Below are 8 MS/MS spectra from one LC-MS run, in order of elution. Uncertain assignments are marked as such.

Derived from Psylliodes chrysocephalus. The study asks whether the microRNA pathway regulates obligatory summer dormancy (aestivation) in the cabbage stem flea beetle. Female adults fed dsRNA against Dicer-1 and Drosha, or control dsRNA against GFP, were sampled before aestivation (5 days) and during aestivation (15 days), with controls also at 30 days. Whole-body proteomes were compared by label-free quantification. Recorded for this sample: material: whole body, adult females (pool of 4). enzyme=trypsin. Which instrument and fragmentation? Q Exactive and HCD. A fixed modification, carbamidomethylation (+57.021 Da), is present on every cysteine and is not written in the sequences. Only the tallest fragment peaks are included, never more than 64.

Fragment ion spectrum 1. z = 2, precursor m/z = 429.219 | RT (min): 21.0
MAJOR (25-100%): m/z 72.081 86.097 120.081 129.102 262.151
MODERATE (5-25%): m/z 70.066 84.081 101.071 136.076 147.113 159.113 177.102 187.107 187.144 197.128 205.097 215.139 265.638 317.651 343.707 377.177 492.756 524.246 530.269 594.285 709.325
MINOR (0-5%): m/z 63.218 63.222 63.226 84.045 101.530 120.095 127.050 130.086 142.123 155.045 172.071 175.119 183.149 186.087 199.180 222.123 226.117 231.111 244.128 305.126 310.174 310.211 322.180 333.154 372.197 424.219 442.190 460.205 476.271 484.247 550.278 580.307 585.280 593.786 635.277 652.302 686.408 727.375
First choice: EFGVNYK as its M+1 isotope, strong, 85%
Calculated mass: 855.4127 Da | Precursor neutral mass: 856.423 Da (M+1 peak)
Ion assignments: 120.081 (imm(F)), 72.081 (imm(V)), 129.102 (y(1)-H2O), 262.151 (y(4)++), 205.097 (internal FG), 177.102 (internal FG-CO), 84.081 (imm(K-NH3)), 147.113 (y(1)), 136.076 (imm(Y)), 84.045 (imm(E-H2O)), 310.174 (y(2)), 130.086 (y(1)-NH3), 727.375 (y(6)), 580.307 (y(5)), 424.219 (y(3))

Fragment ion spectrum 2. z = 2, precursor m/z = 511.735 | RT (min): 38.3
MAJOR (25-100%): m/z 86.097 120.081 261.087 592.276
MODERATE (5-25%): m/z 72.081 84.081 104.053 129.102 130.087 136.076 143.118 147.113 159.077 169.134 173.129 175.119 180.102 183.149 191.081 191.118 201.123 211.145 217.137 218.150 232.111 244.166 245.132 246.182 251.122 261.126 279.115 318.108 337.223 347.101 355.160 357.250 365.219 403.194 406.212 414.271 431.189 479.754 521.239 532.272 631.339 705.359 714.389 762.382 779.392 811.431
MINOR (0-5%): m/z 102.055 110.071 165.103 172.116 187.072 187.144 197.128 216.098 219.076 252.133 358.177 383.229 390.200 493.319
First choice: YN(-nh3)GIADCVK, moderate, 75%
Precursor neutral mass: 1021.455 Da
Ion assignments: 86.097 (imm(L/I)), 592.276 (y(5)), 261.087 (b(2)), 318.108 (b(3)), 762.382 (y(7)), 147.113 (y(1)), 521.239 (y(4)), 129.102 (y(1)-H2O), 347.101 (internal ADC), 159.077 (internal AD-CO), 406.212 (y(3)), 72.081 (imm(V)), 136.076 (imm(Y)), 705.359 (y(6)), 130.087 (y(1)-NH3), 84.081 (imm(K-NH3)), 431.189 (b(4)), 261.126 (y(4)++), 246.182 (y(2)), 187.072 (internal AD)

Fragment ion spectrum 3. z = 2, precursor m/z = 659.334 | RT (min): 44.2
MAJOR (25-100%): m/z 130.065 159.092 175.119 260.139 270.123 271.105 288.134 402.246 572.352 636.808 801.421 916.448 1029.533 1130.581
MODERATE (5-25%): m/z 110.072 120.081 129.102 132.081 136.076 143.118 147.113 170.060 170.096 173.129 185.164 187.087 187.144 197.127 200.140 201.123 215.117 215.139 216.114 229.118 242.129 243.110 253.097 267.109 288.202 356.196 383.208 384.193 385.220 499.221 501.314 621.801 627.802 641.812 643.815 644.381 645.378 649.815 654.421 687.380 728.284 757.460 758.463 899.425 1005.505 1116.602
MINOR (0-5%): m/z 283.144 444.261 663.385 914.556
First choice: WTIDNDAVNIR as its M+1 isotope, very strong, 99%
Calculated mass: 1315.6521 Da | Precursor neutral mass: 1316.653 Da (M+1 peak)
Ion assignments: 159.092 (imm(W)), 1029.533 (y(9)), 916.448 (y(8)), 288.134 (b(2)), 572.352 (y(5)), 270.123 (b(2)-H2O), 801.421 (y(7)), 1130.581 (y(10)), 402.246 (y(3)), 260.139 (a(2)), 175.119 (y(1)), 187.144 (internal TI-CO), 687.380 (y(6)), 501.314 (y(4)), 201.123 (internal ID-CO), 383.208 (b(3)-H2O), 288.202 (y(2)), 215.139 (internal TI), 899.425 (y(8)-NH3), 229.118 (internal ID), 728.284 (b(6)-NH3), 197.127 (internal TI-H2O), 385.220 (y(3)-NH3)

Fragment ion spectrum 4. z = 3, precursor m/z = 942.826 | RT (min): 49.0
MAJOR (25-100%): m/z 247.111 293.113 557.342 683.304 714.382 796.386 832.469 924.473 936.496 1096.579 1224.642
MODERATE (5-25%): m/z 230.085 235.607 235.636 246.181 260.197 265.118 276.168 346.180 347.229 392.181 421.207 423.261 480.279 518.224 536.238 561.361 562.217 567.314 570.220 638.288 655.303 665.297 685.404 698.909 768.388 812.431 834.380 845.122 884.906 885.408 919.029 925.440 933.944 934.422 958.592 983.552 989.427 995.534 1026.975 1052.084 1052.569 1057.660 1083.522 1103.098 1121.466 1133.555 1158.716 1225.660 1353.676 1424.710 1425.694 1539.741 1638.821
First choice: YEVTETHEPTIETHTVNAIVTITVK as its M+1 isotope, very strong, 99%
Calculated mass: 2824.4495 Da | Precursor neutral mass: 2825.456 Da (M+1 peak)
Ion assignments: 936.496 (precursor-H2O+++), 293.113 (b(2)), 919.029 (y(17)++), 1158.716 (y(11)), 885.408 (b(15)++ isotope), 989.427 (b(8)), 925.440 (b(16)-H2O++), 347.229 (y(3)), 1052.084 (y(19)++), 884.906 (b(15)++), 845.122 (y(23)+++), 958.592 (y(9)), 1026.975 (b(18)++), 1057.660 (y(10)), 698.909 (y(13)++), 265.118 (a(2)), 1083.522 (b(19)++), 561.361 (y(5)), 246.181 (y(2)), 392.181 (b(3)), 834.380 (b(14)++), 983.552 (y(18)++)

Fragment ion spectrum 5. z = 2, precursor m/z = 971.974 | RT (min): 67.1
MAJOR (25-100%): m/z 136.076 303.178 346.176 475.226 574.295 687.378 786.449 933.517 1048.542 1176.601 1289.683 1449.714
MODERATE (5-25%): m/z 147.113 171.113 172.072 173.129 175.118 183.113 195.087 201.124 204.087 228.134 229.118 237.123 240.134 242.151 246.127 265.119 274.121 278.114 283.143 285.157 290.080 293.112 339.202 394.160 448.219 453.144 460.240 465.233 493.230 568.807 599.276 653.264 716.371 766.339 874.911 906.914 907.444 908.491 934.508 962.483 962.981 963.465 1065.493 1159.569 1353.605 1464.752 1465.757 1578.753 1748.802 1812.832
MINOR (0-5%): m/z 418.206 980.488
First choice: VTYECIQDFVLVGDQR as its M+1 isotope, very strong, 99%
Calculated mass: 1940.9302 Da | Precursor neutral mass: 1941.933 Da (M+1 peak)
Ion assignments: 475.226 (y(4)), 303.178 (y(2)), 136.076 (imm(Y)), 1176.601 (y(10)), 687.378 (y(6)), 1048.542 (y(9)), 574.295 (y(5)), 933.517 (y(8)), 1289.683 (y(11)), 1449.714 (y(12)), 786.449 (y(7)), 346.176 (b(3)-H2O), 293.112 (internal YE), 453.144 (internal YEC), 201.124 (b(2)), 1159.569 (y(10)-NH3), 175.118 (y(1)), 265.119 (internal TY), 1578.753 (y(13)), 493.230 (b(4)), 653.264 (b(5)), 173.129 (a(2)), 183.113 (b(2)-H2O), 465.233 (a(4)), 394.160 (internal TYE), 290.080 (internal EC), 246.127 (internal CI-CO), 237.123 (internal TY-CO), 766.339 (b(6)), 274.121 (internal CI), 242.151 (internal IQ), 418.206 (y(3))

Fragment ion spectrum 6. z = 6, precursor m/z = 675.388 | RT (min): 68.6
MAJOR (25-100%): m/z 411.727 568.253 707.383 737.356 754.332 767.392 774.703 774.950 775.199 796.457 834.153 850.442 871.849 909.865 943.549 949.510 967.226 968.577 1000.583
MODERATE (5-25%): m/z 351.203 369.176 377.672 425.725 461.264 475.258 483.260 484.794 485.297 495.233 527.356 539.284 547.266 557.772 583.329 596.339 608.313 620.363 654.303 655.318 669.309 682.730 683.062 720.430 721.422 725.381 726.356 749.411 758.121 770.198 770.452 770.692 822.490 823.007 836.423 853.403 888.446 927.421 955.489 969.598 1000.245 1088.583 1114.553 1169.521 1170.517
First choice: LEATGHQLVPVATNLIDLLWTDRPARPTNPVKPLAVK as its M+3 isotope, strong, 85%
Calculated mass: 4043.2684 Da | Precursor neutral mass: 4046.284 Da (M+3 peak)
Ion assignments: 796.457 (y(21)+++), 834.153 (y(22)+++), 967.226 (y(26)+++), 949.510 (b(9)), 850.442 (b(8)), 707.383 (b(14)-H2O++), 909.865 (y(24)+++), 943.549 (y(25)+++), 871.849 (y(23)+++), 737.356 (b(7)), 1000.583 (y(27)+++ isotope), 758.121 (y(20)+++), 425.725 (b(8)++), 596.339 (internal PVATNL), 683.062 (y(18)+++ isotope), 527.356 (y(5)), 369.176 (b(7)++), 720.430 (y(19)+++), 682.730 (y(18)+++), 483.260 (internal PVATN), 1000.245 (y(27)+++), 475.258 (b(9)++)

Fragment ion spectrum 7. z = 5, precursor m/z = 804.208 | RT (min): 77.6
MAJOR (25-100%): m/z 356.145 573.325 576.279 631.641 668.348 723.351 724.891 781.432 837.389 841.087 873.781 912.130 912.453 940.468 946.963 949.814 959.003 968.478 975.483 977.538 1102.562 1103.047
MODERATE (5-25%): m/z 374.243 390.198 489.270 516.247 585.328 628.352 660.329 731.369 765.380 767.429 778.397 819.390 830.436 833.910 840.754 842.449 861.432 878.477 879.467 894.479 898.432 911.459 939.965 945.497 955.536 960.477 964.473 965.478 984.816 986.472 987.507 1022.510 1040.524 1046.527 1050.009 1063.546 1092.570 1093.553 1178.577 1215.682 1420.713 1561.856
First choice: GLESLHQIVDKDILPEEYGGTDGKLEDLINFWNEK as its M+2 isotope, very strong, 99%
Calculated mass: 4013.9898 Da | Precursor neutral mass: 4016.004 Da (M+2 peak)
Ion assignments: 837.389 (y(6)), 968.478 (y(17)++), 781.432 (b(14)++), 959.003 (b(17)++), 576.279 (y(4)), 356.145 (internal PEE), 723.351 (y(5)), 724.891 (b(13)++), 668.348 (b(12)++), 977.538 (b(9)), 940.468 (y(16)++ isotope), 894.479 (b(16)++), 984.816 (b(27)+++), 390.198 (y(3)), 489.270 (b(9)++), 1561.856 (b(14)), 878.477 (b(8)), 1050.009 (y(18)++), 939.965 (y(16)++), 1092.570 (b(10)), 1046.527 (y(27)+++), 911.459 (y(15)++), 861.432 (b(8)-NH3), 1420.713 (y(11)), 1178.577 (y(9)), 1063.546 (y(8)), 819.390 (y(6)-H2O), 1022.510 (b(28)+++), 1040.524 (b(18)++), 765.380 (b(7))

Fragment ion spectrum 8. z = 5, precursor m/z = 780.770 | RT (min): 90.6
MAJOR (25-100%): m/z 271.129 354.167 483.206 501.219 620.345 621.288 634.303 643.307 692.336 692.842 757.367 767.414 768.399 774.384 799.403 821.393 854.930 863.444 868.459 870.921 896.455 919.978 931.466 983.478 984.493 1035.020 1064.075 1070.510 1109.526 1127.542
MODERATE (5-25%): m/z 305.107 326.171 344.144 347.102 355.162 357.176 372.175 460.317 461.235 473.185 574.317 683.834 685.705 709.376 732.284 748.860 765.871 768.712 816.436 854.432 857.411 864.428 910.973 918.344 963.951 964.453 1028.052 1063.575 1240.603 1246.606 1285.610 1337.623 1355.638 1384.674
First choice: CPDIENKIESVVEQVGECVEDIDLGSDTFCSLIK as its M+2 isotope, strong, 90%
Calculated mass: 3896.8006 Da | Precursor neutral mass: 3898.814 Da (M+2 peak)
Ion assignments: 1127.542 (y(10)), 821.393 (b(14)++), 692.842 (b(12)++), 1070.510 (y(9)), 767.414 (y(6)), 868.459 (y(7)), 983.478 (y(8)), 620.345 (y(5)), 757.367 (b(13)++), 643.307 (b(11)++), 634.303 (b(11)-H2O++), 870.921 (b(15)++), 1109.526 (y(10)-H2O), 1240.603 (y(11)), 1355.638 (y(12)), 964.453 (b(17)++ isotope), 344.144 (internal VED), 347.102 (internal GEC), 473.185 (internal EDID), 1384.674 (b(12)), 683.834 (b(12)-H2O++), 1285.610 (b(11)), 357.176 (internal IEN), 1246.606 (y(33)+++), 748.860 (b(13)-NH3++), 326.171 (internal PDI), 460.317 (y(4)), 963.951 (b(17)++), 1337.623 (y(12)-H2O)